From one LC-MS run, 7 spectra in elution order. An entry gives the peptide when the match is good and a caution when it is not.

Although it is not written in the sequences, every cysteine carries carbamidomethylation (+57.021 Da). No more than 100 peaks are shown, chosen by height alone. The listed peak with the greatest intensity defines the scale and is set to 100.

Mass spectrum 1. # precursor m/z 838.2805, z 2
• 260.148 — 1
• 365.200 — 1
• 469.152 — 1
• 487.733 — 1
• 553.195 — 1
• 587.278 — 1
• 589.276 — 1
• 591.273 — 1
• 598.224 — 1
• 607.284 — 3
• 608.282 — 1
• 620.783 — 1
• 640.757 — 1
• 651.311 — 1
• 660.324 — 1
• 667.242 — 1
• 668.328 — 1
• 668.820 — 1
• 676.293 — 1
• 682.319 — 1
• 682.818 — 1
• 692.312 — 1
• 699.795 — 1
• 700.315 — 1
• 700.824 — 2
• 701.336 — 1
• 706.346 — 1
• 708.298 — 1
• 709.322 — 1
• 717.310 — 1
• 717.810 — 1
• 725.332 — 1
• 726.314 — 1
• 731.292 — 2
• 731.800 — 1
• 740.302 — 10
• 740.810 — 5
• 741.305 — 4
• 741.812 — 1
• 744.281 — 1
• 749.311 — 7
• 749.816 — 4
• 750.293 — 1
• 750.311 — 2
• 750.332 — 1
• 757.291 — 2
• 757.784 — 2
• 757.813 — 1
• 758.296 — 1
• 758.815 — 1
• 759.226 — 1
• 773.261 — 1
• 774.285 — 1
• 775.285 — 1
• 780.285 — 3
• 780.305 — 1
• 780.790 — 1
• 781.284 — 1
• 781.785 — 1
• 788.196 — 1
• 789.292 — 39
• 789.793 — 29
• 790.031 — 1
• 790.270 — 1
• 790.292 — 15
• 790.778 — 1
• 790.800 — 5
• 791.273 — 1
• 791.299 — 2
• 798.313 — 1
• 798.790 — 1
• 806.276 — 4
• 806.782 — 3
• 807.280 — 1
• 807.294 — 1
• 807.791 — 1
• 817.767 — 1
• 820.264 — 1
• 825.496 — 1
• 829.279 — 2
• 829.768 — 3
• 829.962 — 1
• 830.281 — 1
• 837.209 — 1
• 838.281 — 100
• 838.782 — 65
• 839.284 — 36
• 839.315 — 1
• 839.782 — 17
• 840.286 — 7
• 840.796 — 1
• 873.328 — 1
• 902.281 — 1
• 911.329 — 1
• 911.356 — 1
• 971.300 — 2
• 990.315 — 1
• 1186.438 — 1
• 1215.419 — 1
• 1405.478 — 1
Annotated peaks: 589.276 = y5-18, 598.224 = b4, 607.284 = y5, 608.282 = y5 isotope, 667.242 = b5-98, 774.285 = y6, 775.285 = y6 isotope, 789.292 = precursor-98(2+), 789.793 = precursor-98(2+) isotope, 790.292 = precursor-98(2+) 2nd isotope, 790.800 = precursor-98(2+) 3rd isotope, 829.279 = precursor-18(2+), 829.768 = precursor-17(2+), 838.281 = precursor(2+), 838.782 = precursor(2+) isotope, 839.284 = precursor(2+) 2nd isotope, 839.782 = precursor(2+) 3rd isotope, 902.281 = b6, 911.356 = y7, 971.300 = b7-98, 1215.419 = y9
Suggested sequence: RHS[Phospho]HS[Phospho]HS[Phospho]PM[Oxidation]STR
How sure: likely

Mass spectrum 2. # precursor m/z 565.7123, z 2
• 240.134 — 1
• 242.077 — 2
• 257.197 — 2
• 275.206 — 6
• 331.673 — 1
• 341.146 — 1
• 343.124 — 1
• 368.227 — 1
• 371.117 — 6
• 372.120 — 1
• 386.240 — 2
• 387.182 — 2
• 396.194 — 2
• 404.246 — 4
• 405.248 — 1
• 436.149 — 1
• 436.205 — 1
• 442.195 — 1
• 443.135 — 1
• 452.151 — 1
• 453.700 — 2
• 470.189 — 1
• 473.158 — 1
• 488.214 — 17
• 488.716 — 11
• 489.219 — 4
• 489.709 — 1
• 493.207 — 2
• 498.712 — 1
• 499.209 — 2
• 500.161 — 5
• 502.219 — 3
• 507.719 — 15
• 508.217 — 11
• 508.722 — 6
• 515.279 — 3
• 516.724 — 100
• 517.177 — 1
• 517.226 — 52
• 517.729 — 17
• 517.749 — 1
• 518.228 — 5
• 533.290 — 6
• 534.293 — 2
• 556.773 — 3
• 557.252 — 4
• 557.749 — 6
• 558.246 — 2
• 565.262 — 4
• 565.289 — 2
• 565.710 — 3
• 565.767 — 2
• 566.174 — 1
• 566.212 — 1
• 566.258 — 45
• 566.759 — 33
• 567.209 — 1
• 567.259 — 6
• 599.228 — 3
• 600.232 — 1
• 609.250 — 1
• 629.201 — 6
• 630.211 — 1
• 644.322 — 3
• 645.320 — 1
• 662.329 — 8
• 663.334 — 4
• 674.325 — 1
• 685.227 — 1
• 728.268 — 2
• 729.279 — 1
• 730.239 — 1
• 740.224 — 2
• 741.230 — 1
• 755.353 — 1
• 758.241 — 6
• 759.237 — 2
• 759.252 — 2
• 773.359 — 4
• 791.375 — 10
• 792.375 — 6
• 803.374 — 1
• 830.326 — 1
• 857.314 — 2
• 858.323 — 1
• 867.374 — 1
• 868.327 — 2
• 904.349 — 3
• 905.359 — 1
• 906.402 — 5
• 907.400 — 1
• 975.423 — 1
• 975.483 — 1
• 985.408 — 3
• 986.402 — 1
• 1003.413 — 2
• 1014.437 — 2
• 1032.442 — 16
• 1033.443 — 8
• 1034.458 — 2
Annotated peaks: 242.077 = b3-98, 257.197 = y2-18, 275.206 = y2, 331.673 = y5(2+), 371.117 = b4-98, 372.120 = b4-98 isotope, 386.240 = y3-18, 387.182 = y6-18(2+), 396.194 = y6(2+), 404.246 = y3, 405.248 = y3 isotope, 453.700 = y7(2+), 488.214 = y8-98(2+), 488.716 = y8-98(2+) isotope, 489.219 = y8-98(2+) 2nd isotope, 500.161 = b5-98, 515.279 = y4-18, 516.724 = precursor-98(2+), 517.177 = int. EEEE, 517.226 = precursor-98(2+) isotope, 517.729 = precursor-98(2+) 2nd isotope, 518.228 = precursor-98(2+) 3rd isotope, 533.290 = y4, 534.293 = y4 isotope, 565.710 = precursor(2+), 566.212 = precursor(2+) isotope, 629.201 = b6-98, 644.322 = y5-18, 645.320 = y5-18 isotope, 662.329 = y5, 663.334 = y5 isotope, 758.241 = b7-98, 759.237 = b7-98 isotope, 773.359 = y6-18, 791.375 = y6, 792.375 = y6 isotope, 906.402 = y7, 907.400 = y7 isotope, 975.423 = y8-98
Suggested sequence: GS[Phospho]DEEEEKK
How sure: confident
Share of listed intensity explained: 58% | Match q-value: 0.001

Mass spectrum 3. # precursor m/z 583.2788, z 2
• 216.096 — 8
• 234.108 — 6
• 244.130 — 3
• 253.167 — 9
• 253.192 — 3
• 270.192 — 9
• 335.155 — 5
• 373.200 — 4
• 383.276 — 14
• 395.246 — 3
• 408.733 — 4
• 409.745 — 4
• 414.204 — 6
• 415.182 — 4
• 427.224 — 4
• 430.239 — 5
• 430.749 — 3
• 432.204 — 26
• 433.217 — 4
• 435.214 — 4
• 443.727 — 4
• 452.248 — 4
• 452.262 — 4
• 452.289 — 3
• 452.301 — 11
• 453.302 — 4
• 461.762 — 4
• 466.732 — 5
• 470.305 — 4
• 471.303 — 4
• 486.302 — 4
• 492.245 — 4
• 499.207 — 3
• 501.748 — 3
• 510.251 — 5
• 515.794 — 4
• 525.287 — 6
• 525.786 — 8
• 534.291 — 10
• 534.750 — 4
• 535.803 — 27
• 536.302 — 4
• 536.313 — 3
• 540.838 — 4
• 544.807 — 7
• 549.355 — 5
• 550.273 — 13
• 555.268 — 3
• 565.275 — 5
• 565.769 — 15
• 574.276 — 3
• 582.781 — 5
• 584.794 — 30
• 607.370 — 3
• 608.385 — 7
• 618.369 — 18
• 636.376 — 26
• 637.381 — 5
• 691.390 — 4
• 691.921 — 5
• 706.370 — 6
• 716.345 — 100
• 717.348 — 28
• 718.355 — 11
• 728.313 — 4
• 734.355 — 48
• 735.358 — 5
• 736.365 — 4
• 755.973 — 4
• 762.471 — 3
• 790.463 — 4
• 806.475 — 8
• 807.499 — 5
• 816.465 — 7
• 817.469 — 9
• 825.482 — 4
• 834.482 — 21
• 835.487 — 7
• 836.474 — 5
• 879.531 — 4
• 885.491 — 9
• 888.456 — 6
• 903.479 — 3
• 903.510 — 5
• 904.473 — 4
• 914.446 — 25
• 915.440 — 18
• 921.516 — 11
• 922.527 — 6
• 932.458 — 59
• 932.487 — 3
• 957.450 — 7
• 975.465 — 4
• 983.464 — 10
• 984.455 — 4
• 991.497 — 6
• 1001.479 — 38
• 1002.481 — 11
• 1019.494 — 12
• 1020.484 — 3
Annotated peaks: 216.096 = y2-18, 234.108 = y2, 253.167 = b2-17, 270.192 = b2, 335.155 = y3, 383.276 = b3, 415.182 = y4-17, 432.204 = y4, 452.301 = b4-98, 453.302 = b4-98 isotope, 466.732 = b8(2+), 510.251 = b9(2+), 534.291 = precursor-98(2+), 549.355 = b5-98, 550.273 = b4, 574.276 = precursor-18(2+), 636.376 = b6-98, 637.381 = b6-98 isotope, 716.345 = b6-18, 717.348 = b6-18 isotope, 718.355 = b6-18 2nd isotope, 734.355 = b6, 735.358 = b6 isotope, 736.365 = b6 2nd isotope, 834.482 = b8-98, 835.487 = b8-98 isotope, 914.446 = b8-18, 921.516 = b9-98, 922.527 = b9-98 isotope, 932.458 = b8, 991.497 = a9, 1001.479 = b9-18, 1002.481 = b9-18 isotope, 1019.494 = b9
Suggested sequence: LRLS[Phospho]PSPTSQ
How sure: confident
Share of listed intensity explained: 59% | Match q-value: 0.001 | Source protein: Prelamin-A/C (LMNA, P02545) | Position in protein: 387-396 | Protein's organism: Homo sapiens

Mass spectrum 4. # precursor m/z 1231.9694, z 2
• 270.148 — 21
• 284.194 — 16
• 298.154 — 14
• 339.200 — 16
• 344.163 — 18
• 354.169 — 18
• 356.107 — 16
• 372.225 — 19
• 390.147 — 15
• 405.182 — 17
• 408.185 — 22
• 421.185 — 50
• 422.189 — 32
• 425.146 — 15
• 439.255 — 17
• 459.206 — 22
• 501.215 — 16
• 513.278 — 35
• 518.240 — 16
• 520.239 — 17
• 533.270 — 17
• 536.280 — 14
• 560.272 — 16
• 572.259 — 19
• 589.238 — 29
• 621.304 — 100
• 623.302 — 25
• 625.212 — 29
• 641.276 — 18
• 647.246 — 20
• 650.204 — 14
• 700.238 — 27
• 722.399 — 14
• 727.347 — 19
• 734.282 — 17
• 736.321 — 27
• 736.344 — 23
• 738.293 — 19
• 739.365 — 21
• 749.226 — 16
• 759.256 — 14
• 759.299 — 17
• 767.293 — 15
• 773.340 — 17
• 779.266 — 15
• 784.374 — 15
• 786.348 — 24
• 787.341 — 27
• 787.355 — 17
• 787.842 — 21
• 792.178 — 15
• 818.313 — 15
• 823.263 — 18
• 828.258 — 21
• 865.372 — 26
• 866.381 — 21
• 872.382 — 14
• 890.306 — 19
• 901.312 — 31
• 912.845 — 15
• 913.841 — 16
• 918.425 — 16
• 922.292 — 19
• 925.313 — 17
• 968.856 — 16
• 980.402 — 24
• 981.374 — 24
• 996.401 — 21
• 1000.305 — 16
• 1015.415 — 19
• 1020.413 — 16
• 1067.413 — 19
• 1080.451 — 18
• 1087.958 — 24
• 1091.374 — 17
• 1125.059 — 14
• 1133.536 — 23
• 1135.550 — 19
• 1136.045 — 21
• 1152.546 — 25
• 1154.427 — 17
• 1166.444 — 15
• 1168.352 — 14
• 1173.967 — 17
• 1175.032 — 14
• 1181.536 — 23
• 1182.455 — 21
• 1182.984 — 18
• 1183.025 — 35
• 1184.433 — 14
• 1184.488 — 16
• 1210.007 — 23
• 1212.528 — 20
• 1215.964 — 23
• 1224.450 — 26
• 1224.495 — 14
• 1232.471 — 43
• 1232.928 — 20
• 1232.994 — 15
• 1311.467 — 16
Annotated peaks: 284.194 = b3, 421.185 = y3, 621.304 = y5, 647.246 = y11-18(2+), 736.321 = y6, 786.348 = b7, 787.355 = b7 isotope, 865.372 = y7, 866.381 = y7 isotope, 980.402 = y8, 1067.413 = y9, 1166.444 = y20-18(2+), 1182.455 = y10, 1182.984 = precursor-98(2+)
Suggested sequence: LAVEEEDS[Phospho]QAEDSDEDSLCNK
How sure: probable
Share of listed intensity explained: 19% | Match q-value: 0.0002 | Source protein: E3 ubiquitin-protein ligase UBR4 (UBR4, Q5T4S7) | Position in protein: 1640-1660 | Protein's organism: Homo sapiens

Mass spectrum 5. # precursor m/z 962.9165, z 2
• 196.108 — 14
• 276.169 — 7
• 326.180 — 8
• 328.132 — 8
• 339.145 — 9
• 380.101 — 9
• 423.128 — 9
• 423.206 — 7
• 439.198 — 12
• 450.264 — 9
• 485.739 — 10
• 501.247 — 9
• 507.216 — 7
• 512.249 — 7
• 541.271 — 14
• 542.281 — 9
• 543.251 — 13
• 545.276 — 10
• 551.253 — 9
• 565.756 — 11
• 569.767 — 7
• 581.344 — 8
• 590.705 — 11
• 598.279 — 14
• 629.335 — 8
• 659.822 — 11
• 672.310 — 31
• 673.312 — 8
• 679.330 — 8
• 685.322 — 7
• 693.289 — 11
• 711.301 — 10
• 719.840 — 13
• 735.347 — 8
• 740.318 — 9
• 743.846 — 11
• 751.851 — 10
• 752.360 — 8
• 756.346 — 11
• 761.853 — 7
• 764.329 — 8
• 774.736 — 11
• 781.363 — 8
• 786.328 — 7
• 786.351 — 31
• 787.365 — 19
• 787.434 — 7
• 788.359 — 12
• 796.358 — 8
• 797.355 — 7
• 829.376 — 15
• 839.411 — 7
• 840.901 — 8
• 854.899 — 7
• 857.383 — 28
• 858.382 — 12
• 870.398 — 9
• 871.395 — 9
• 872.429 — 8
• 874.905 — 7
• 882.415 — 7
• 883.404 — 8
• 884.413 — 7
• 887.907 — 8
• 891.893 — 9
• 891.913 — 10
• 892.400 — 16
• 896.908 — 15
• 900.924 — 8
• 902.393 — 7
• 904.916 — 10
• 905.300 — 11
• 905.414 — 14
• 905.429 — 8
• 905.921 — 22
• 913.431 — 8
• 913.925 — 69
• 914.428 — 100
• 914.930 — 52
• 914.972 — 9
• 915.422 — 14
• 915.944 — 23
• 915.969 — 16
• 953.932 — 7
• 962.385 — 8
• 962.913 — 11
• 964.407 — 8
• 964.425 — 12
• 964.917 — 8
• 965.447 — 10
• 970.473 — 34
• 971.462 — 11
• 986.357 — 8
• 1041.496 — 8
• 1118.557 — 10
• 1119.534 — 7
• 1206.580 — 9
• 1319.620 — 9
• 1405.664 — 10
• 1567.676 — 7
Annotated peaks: 326.180 = y3, 423.128 = b4, 485.739 = y10(2+), 541.271 = y6, 672.310 = y7, 673.312 = y7 isotope, 751.851 = y15(2+), 752.360 = y15(2+) isotope, 786.351 = y8, 857.383 = y9, 858.382 = y9 isotope, 870.398 = y18-18(2+), 913.925 = precursor-98(2+), 914.428 = precursor-98(2+) isotope, 914.930 = precursor-98(2+) 2nd isotope, 962.913 = precursor(2+), 970.473 = y10, 1041.496 = b11-98
Suggested sequence: S[Phospho]PTGPSNSFLANMGGTVAH
How sure: probable
Alternatives: SPT[Phospho]GPSNSFLANMGGTVAH (unlikely)
The fragments leave the site open.
Share of listed intensity explained: 36% | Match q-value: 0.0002 | Source protein: Splicing factor 45 (RBM17, Q96I25) | Position in protein: 222-240 | Protein's organism: Homo sapiens

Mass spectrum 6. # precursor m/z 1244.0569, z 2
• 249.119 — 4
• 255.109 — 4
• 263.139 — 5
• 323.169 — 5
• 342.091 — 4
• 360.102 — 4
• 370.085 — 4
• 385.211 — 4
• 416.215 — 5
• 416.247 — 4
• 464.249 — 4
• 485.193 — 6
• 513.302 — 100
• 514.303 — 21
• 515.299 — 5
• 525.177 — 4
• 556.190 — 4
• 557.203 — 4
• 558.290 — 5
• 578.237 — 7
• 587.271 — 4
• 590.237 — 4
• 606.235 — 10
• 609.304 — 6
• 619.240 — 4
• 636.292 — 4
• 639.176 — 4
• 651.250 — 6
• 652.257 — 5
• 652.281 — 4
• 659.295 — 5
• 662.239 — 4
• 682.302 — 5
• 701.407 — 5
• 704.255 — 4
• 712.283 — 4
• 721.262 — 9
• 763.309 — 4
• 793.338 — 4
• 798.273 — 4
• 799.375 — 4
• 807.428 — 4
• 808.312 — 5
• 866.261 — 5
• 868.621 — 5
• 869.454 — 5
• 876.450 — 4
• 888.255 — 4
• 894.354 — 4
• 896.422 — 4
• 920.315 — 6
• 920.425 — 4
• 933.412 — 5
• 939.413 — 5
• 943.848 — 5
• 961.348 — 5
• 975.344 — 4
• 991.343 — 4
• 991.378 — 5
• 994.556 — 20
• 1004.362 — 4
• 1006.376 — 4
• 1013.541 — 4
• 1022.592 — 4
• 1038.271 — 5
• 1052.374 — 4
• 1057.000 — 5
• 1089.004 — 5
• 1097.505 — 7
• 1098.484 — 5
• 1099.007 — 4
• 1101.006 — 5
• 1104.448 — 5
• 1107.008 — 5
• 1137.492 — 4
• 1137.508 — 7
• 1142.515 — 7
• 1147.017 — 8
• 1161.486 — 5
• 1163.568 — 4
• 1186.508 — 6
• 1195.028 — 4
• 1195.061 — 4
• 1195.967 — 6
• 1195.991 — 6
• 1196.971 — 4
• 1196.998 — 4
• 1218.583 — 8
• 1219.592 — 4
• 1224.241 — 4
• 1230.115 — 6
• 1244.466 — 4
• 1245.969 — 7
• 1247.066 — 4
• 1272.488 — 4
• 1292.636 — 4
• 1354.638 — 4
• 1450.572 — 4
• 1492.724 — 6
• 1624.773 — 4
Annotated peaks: 249.119 = a2, 342.091 = int. EDD-18, 360.102 = int. EDD, 416.247 = y4, 513.302 = y5, 514.303 = y5 isotope, 606.235 = b5, 721.262 = b6, 808.312 = b7, 991.378 = b10-18, 994.556 = y10, 1057.000 = y22-98(2+), 1104.448 = b11-18, 1195.061 = precursor-98(2+), 1218.583 = y12, 1219.592 = y12 isotope
Suggested sequence: FEDDVDSGGSLFGS[Phospho]PPTSVPPATK
How sure: probable
Share of listed intensity explained: 35% | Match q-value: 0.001

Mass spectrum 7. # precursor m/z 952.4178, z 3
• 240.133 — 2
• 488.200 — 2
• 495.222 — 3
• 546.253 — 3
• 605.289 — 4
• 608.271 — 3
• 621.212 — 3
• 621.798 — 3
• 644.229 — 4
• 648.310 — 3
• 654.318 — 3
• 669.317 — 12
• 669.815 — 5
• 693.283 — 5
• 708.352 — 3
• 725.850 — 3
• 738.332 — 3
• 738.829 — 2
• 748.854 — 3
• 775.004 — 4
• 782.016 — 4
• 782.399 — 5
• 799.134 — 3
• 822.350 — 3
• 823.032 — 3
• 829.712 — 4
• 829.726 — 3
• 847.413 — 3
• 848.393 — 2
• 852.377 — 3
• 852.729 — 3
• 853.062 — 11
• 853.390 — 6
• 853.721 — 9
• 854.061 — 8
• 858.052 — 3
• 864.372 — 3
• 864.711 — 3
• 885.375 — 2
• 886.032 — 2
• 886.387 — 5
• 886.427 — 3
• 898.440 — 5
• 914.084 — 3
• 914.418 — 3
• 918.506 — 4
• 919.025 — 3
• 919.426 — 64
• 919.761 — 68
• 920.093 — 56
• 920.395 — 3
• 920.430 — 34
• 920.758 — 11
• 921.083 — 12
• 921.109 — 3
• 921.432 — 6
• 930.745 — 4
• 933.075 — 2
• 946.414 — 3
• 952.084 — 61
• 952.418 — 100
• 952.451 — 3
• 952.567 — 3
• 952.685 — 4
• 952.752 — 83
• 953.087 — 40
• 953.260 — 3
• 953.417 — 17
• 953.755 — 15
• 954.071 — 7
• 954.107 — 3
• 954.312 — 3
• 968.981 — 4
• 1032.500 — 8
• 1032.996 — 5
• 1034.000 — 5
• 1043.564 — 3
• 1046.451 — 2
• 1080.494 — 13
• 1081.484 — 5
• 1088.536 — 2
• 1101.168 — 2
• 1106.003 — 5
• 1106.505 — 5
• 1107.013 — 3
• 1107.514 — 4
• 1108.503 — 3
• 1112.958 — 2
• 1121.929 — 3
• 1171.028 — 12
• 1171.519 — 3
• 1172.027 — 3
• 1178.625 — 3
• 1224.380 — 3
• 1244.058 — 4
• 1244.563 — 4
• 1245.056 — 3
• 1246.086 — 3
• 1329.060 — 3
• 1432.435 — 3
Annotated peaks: 546.253 = b5-98, 644.229 = b5, 669.317 = y11(2+), 669.815 = y11(2+) isotope, 693.283 = b6-98, 725.850 = y12(2+), 782.399 = y13(2+), 829.712 = y20(3+), 919.426 = precursor-98(3+), 919.761 = precursor-98(3+) isotope, 920.093 = precursor-98(3+) 2nd isotope, 920.430 = precursor-98(3+) 3rd isotope, 930.745 = precursor-64(3+), 952.084 = precursor(3+), 952.418 = precursor(3+) isotope, 1032.500 = y17(2+), 1032.996 = y17(2+) isotope, 1080.494 = y9, 1106.003 = y18(2+), 1106.505 = y18(2+) isotope, 1107.013 = y18(2+) 2nd isotope, 1107.514 = y18(2+) 3rd isotope, 1244.058 = y20(2+), 1244.563 = y20(2+) isotope, 1245.056 = y20(2+) 2nd isotope
Suggested sequence: S[Phospho]LSFEM[Oxidation]QQDELIEKPMSPMQYAR selected as M+1
How sure: likely
Alternatives: SLS[Phospho]FEM[Oxidation]QQDELIEKPMSPMQYAR selected as M+1 (unlikely)
The fragments leave the site open.
Source protein: Influenza virus NS1A-binding protein (IVNS1ABP, Q9Y6Y0) | Position in protein: 336-358 | Protein's organism: Homo sapiens

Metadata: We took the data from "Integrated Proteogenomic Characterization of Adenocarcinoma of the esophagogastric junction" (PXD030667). Taxonomy: Homo sapiens. The protein sample was treated with trypsin for digestion. Data were collected on autoflex.